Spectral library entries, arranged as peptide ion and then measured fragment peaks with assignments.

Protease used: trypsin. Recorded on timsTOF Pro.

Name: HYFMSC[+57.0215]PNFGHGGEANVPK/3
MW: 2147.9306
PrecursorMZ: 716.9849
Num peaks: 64
244.164 12 y2
273.132 15 a2
301.128 14 b2
430.186 9 b3-18
448.198 11 b3
528.236 2
551.243 3 a4
579.240 8 b4
623.252 4
648.259 4 b5-18
665.296 6
666.265 7 b5
689.775 2 b11^2
714.376 6 y7
722.325 5
770.318 4
771.398 15 y8
785.857 3 y15^2
786.358 6
797.311 4
808.286 5 b6-18
811.316 5 b14^2
826.297 12 b6
838.332 2 b15-17^2
851.374 7 y16^2
867.371 3
890.393 4
890.863 3
895.349 5 b16-17^2
908.458 14 y9
965.477 14 y10
973.460 2
981.418 6
1037.395 7 b8
1080.486 6
1112.543 3 y11
1184.468 4 b9
1241.482 7 b10
1323.638 19 y13
1379.543 5
1435.567 7 b12
1473.559 2
1483.677 6 y14
1492.588 4 b13
1506.632 3
1603.623 5 b14-18
1621.625 10 b14
1665.678 2
1692.670 14 b15
1770.698 2
1788.689 5 b16-18
1806.708 32 b16
1848.816 22 y17
1859.765 5
1877.777 8 a17
1889.758 3
1905.777 22 b17
2003.826 3
2011.876 14 y18
2032.831 3
2103.919 2
2115.902 3
2131.916 12
2148.933 100 precursor
Probability: 99%